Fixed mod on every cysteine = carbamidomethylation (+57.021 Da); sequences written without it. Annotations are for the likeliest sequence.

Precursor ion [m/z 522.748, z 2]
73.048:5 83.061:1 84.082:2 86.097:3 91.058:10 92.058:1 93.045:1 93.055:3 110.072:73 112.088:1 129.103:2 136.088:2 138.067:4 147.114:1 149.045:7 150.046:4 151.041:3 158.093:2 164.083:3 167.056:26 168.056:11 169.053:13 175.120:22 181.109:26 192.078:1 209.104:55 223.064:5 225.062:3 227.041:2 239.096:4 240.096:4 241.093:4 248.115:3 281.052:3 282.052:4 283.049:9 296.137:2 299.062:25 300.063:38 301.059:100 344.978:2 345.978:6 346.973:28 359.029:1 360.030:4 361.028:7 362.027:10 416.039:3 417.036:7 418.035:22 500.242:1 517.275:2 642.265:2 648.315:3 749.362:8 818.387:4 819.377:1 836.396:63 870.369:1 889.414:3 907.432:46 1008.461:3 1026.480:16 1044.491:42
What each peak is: y1 +R (175.120) | y4 +NID (517.275) | y5 +M (648.315) | y6 +T (749.362) | y7 +S (836.396) | y8 +A (907.432) | b2 +HA (209.104) | b3 +S (296.137) | b6 +TMN (642.265) | y1-17 (158.093) | y4-17 (500.242) | y7-18 (818.387) | y8-18 (889.414) | a2 (181.109) | prec (1044.491) | imm. L/I (86.097) | imm. H (110.072) | imm. R-17 (112.088)
Call: HASTMNIDR
P(correct): 99%
Molecular formula: C41H69N15O15S
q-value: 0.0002

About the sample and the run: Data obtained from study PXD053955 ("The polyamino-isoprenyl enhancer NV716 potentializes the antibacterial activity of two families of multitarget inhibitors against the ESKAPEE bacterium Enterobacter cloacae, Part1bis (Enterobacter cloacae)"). The biological material was derived from Enterobacter cloacae. Recorded for this sample: strain: ATCC 23355; material: cell lysate; extract: streptavidin enrichment of click-labelled proteins. Protease used: trypsin. MS instrument: Q Exactive Plus. Note that fragments of known charge are reported as if singly charged.